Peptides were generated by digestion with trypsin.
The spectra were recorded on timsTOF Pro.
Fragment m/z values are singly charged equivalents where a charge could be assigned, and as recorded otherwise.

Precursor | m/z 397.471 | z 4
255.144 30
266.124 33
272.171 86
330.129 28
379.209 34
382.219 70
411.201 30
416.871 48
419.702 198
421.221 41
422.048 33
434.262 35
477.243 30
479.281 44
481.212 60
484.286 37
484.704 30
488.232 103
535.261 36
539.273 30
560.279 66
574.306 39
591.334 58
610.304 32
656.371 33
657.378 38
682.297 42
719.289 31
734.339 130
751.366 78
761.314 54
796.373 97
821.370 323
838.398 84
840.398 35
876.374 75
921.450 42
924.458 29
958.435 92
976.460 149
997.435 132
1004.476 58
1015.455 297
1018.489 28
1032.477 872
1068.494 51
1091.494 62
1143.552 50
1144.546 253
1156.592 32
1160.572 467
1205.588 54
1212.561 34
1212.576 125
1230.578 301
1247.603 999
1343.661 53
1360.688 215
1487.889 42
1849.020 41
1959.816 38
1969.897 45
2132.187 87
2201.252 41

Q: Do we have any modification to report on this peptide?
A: Yes. The peptide carries the following: carbamidomethylation on C9.

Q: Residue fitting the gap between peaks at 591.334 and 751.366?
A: The distance between the peaks is 160.032, which fits the residue mass of cysteine (C) with carbamidomethylation, 160.031.

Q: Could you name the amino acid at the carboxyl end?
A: Arginine (R)

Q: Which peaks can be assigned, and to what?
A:
y2-17 255.144
y2 272.171
y6(2+) 419.702
y7(2+) 488.232
y4-17 574.306
y4 591.334
y5-17 734.339
y5 751.366
y6-17 821.370
y6 838.398
y7-17 958.435
y8-17 1015.455
y8 1032.477
y9-17 1143.552
y9 1160.572
y10-17 1230.578
y10 1247.603
y11-17 1343.661
y11 1360.688

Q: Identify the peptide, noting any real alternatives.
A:
1. LLLSKGHSC[+57.0215]YRPR (confidence 99%)